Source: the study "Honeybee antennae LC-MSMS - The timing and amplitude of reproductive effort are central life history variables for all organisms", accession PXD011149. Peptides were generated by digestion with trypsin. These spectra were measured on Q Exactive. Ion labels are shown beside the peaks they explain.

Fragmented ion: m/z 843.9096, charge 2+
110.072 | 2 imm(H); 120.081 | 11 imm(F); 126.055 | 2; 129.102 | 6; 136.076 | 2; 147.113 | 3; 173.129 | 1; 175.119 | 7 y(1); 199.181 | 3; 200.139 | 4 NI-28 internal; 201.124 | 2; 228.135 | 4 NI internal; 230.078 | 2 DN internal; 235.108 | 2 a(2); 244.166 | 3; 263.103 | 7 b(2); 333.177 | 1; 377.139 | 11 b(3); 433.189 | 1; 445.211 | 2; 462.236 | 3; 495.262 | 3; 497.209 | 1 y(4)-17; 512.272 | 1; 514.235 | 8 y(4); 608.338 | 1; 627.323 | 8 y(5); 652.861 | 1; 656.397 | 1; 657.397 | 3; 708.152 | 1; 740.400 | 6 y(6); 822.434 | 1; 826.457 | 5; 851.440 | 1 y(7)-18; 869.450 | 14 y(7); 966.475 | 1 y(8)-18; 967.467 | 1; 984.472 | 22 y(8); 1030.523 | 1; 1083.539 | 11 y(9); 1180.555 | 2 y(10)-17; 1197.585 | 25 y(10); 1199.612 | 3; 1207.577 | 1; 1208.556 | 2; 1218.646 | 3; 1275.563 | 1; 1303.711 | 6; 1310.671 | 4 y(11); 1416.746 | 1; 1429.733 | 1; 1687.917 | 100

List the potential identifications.
FDNINVDEILHSDR
Confidence: 0.99

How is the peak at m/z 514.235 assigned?
m/z: 514.235 | Ion: y(4) | Description: the last 4 residues (HSDR), charge 1+

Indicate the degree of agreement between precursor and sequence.
Calculated m/z 843.9077 implies an error of +2.2 ppm.

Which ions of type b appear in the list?
b2 and b3.